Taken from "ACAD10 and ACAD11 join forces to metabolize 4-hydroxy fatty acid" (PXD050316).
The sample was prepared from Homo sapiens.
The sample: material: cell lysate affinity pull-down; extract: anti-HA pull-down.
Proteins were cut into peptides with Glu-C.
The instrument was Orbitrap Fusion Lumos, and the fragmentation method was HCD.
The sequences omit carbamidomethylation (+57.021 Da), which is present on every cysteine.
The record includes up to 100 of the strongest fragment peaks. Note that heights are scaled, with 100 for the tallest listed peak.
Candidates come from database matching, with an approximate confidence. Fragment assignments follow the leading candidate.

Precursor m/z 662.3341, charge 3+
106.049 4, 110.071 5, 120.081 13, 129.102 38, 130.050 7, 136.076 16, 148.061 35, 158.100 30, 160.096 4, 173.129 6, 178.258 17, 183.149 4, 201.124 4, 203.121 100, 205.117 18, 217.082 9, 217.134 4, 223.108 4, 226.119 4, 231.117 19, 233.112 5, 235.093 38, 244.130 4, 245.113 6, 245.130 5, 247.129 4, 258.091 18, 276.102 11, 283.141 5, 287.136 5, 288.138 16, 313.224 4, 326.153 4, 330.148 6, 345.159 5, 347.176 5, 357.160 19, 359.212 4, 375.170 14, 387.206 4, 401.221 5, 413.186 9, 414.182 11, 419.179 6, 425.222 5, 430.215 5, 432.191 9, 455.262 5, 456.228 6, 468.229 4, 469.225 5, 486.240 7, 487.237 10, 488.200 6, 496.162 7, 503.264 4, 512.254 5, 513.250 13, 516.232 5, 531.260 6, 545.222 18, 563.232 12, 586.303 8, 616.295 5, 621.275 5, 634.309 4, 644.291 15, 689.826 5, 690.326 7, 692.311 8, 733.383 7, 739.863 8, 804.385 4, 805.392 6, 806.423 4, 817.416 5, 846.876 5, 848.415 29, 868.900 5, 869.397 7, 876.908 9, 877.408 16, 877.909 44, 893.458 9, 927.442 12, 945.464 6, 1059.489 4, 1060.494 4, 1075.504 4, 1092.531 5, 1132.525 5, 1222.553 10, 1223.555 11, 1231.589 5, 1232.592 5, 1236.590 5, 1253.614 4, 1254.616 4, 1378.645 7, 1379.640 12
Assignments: 148.061 = y_1 +E | 235.093 = y_2 +S | 806.423 = y_8 | 893.458 = y_9 +S | 313.224 = b_3 +KAI | 733.383 = b_7 | 848.415 = b_8 +D | 945.464 = b_9 +P | 1092.531 = b_10 +F | 1236.590 = b_12 +SG | 130.050 = y_1-H2O | 217.082 = y_2-H2O | 512.254 = y_10-NH3^2+ | 1075.504 = b_10-NH3 | 817.416 = b_16-H2O^2+ | 120.081 = imm(F)
Likeliest peptide: KAITGFDDPFSGKTVSVSE
Est. probability: 99%
Mods: none | Calculated mass: 1983.9789 Da | Cleavages seen: 9 of 18 | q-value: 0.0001 | Measured neutral mass: 1983.980 Da | Residues whose order the peaks leave open: K1-I3, T4-D7, K13-V17